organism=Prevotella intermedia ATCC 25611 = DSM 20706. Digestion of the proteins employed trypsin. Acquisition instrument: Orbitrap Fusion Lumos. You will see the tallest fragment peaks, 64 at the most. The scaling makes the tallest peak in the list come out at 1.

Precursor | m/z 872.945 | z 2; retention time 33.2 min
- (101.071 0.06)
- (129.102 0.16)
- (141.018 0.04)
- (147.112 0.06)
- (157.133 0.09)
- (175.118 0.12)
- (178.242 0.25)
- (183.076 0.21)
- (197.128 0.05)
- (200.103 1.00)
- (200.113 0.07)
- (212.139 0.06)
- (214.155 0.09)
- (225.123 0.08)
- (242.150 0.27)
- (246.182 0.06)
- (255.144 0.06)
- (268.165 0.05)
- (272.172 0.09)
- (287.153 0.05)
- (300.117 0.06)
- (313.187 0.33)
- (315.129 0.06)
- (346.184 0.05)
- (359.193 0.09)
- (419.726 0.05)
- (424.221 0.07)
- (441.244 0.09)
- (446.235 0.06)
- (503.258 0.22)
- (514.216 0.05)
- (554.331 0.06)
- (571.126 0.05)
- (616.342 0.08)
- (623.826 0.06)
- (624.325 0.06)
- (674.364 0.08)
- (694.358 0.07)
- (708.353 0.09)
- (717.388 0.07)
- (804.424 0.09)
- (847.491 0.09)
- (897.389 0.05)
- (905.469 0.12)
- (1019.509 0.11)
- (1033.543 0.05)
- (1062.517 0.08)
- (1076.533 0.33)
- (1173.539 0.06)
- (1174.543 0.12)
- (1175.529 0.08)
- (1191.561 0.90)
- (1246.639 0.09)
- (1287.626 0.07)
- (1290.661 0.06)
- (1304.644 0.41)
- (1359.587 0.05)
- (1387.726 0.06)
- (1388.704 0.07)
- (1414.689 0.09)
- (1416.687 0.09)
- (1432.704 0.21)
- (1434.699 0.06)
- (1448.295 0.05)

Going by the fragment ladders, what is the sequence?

The neutral mass calculated from the precursor m/z 872.945 and charge 2+ is 1743.875 Da.

From the C-terminus, the y series, with water plus one proton (19.018) as its origin:
y1 175.118: +156.100 = R
y2 272.172: +97.054 = P
y4 446.235: +174.063 = possibly S + S
y5 503.258: +57.023 = G
y6 616.342: +113.084 = L/I
y7 717.388: +101.046 = T
y8 804.424: +87.036 = S
y9 905.469: +101.045 = T
y10 1019.509: +114.040 = N
y11 1076.533: +57.024 = G
y12 1191.561: +115.028 = possibly D
y13 1304.644: +113.083 = L/I
y14 1432.704: +128.060 = Q
Remainder from the last y ion to MH+: 312.18 = a gap (residues unknown)

b ions, from the N-terminus, starting at a proton (1.007):
b2 200.103: +199.096 = a gap (could be A + Q, in either order)
b3 313.187: +113.084 = L/I
b4 441.244: +128.057 = Q
b5 554.331: +113.087 = L/I

The steps fix (199.096 Da)LQL(115.028 Da)GNTSTLG(174.063 Da)PR, where a mass stands for residues that they leave open. Mass does not tell L from I, so L stands for either.

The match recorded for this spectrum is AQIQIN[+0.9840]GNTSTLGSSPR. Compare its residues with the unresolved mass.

- AQ: calculated 199.096, observed 199.096
- N[+0.9840]: calculated 115.027, observed 115.028
- SS: calculated 174.064, observed 174.063
Peptide mass: 1743.875 Da (calculated).

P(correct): 0.99
Labelled peaks: 101.07 is imm. Q; 175.12 is y1; 183.08 is b2-NH3; 200.10 is b2; 214.16 is internal QI-CO; 242.15 is internal QI; 255.14 is y2-NH3; 272.17 is y2; 313.19 is b3; 359.19 is internal STLG; 424.22 is b4-NH3; 441.24 is b4; 446.24 is y4; 503.26 is y5; 554.33 is b5; 616.34 is y6; 717.39 is y7; 804.42 is y8; 905.47 is y9; 1019.51 is y10; 1076.53 is y11; 1173.54 is y12-H2O; 1174.54 is y12-NH3; 1191.56 is y12; 1287.63 is y13-NH3; 1304.64 is y13; 1414.69 is y14-H2O; 1432.70 is y14